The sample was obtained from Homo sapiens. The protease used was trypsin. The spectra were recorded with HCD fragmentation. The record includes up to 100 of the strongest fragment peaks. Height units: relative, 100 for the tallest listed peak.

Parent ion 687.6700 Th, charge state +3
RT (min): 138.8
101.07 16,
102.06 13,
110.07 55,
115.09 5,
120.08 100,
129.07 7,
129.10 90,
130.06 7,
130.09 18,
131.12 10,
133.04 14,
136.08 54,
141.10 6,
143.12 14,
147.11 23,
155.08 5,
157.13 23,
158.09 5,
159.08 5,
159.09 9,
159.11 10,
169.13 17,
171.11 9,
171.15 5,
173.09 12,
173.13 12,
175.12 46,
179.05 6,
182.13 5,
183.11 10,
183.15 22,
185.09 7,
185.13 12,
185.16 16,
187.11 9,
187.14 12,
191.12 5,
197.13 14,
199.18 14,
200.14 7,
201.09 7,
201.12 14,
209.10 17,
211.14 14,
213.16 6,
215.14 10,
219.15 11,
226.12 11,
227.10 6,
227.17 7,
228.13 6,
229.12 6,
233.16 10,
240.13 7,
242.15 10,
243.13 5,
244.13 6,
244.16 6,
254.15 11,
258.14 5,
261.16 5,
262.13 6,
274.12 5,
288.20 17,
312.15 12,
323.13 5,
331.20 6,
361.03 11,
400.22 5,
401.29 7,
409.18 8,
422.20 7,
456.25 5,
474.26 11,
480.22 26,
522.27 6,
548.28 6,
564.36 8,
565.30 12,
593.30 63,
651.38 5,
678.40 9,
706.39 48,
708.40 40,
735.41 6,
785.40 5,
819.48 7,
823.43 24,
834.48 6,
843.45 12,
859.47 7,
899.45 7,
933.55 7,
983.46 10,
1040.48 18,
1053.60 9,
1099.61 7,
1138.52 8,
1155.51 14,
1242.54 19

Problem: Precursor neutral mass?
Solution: Subtract 1.00728 from the m/z and multiply the result by 3: 2059.988 Da.

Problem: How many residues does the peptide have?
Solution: Residues: 19.

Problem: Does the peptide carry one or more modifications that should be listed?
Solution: Yes - deamidation on N10 and carbamidomethylation on C12.

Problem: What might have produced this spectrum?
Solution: HAAEALLLSN(deam)GC(cam)DGSYLLR 90%

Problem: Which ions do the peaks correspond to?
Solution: 593.30 b6; 110.07 imm. H; 136.08 imm. Y; 706.39 b7; 175.12 y1; 708.40 y6; 480.22 b5; 823.43 y7; 1242.54 y11; 1040.48 y9; 209.10 b2; 288.20 y2; 133.04 imm. C(cam); 1155.51 y10; 102.06 imm. E; 983.46 y8; 564.36 y4; 409.18 b4; 401.29 y3; 819.48 b8; 262.13 b3-H2O; 158.09 y1-NH3; 651.38 y5

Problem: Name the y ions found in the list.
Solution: y1, y2, y3, y4, y5, y6, y7, y8, y9, y10 and y11.

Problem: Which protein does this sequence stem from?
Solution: Dual adapter for phosphotyrosine and 3-phosphotyrosine and 3-phosphoinositide (DAPP1, Q9UN19), residues 43 to 61.

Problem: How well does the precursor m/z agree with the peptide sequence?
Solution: The mass error is -5.6 ppm, as the calculated m/z is 687.6738.

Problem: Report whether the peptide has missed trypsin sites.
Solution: No.